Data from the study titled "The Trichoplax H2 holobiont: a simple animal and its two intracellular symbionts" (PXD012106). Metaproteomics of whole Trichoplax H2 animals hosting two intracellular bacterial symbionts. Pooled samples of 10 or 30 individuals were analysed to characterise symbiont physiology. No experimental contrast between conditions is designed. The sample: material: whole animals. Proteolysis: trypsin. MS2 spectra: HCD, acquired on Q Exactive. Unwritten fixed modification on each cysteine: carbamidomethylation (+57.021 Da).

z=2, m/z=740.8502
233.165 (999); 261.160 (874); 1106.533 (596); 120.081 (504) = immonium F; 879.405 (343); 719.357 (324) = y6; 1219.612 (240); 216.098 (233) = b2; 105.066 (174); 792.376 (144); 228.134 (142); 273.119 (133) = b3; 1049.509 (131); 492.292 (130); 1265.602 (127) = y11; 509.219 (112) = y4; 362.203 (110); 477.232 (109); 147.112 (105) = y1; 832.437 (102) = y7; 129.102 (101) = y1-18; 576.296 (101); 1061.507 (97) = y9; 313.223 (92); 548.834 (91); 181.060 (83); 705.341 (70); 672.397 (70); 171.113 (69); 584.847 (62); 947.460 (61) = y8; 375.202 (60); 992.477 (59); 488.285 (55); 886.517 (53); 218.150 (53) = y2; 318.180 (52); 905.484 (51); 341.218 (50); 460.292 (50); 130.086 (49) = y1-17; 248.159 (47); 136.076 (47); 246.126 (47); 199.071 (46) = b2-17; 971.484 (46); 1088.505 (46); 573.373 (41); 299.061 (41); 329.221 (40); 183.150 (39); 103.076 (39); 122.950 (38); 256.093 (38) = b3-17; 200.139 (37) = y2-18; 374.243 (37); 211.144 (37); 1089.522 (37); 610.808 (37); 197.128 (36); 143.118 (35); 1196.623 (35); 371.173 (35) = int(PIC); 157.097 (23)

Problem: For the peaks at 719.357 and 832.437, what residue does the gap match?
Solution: Subtraction gives 113.080, which matches the residue mass of leucine or isoleucine (L/I) (113.084).

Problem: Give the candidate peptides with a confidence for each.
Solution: SQGFNDLPICMAK - firm, 99%
Further peaks fit a co-eluting peptide: LFIGGLSSEVDNTK, 2+, precursor 740.39. Ions: y2 248.159, b2 261.160, y3 362.203, b3 374.243, y4 477.232, b5 488.285, y5 576.296, y6 705.341, y7 792.376, y8 879.405, y10 1049.509, y11 1106.533, y12 1219.612